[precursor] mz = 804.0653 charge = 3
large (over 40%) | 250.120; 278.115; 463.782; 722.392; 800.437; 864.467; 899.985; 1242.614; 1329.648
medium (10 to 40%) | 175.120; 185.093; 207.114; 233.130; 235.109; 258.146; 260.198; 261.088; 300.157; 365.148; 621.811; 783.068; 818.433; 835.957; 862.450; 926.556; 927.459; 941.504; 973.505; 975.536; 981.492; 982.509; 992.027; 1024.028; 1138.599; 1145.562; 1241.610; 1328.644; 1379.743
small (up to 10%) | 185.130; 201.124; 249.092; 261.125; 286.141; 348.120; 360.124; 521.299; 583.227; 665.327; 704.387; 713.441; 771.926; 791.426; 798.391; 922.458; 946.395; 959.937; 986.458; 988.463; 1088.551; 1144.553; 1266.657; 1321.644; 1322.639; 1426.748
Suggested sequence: AYETM[Oxidation]AGAGVPFSAN[Deamidated]GRPLASGIR (almost certain)
Mods: oxidation on M5 and deamidation on N15; Formula: C104H164N30O34S; Protein match: Metastasis-associated protein MTA2 (MTA2, O94776)
Peaks accounted for: [(175.120, "y1"), (713.441, "y7"), (926.556, "y9"), (463.782, "y9++"), (521.299, "y10++"), (722.392, "y14++"), (771.926, "y15++"), (800.437, "y16++"), (835.957, "y17++"), (864.467, "y18++"), (899.985, "y19++"), (973.505, "y20++"), (1024.028, "y21++"), (1088.551, "y22++"), (235.109, "b2"), (1426.748, "y14-NH3"), (791.426, "y16-H2O++"), (941.504, "y20-CH4SO++"), (992.027, "y21-CH4SO++"), (207.114, "a2"), (798.391, "p-NH3+++"), (185.130, "internal LA"), (249.092, "internal TM[Oxidation]"), (258.146, "internal SGI")]

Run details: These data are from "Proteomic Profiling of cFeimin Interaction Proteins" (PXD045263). This sample is of Homo sapiens origin. The study searches for proteins that bind cFeimin in human skeletal muscle cells. Flag-tagged cFeimin was overexpressed by adenoviral infection in HSkMC cells, pulled down with anti-Flag beads after 48 h of differentiation, and two SDS-PAGE gel regions were analysed by mass spectrometry. The sample: strain: HSkMC; material: skeletal muscle cells; genotype: overexpression of Flag-tagged cFeimin; treatment: adenoviral infection; bait Flag-cFeimin; time: 48 h differentiation; extract: anti-Flag (DYKDDDK) agarose pull-down; fraction: gel region 50-75 kDa. The protein sample was treated with trypsin for digestion. Spectra were acquired by HCD fragmentation; the instrument was Orbitrap Fusion.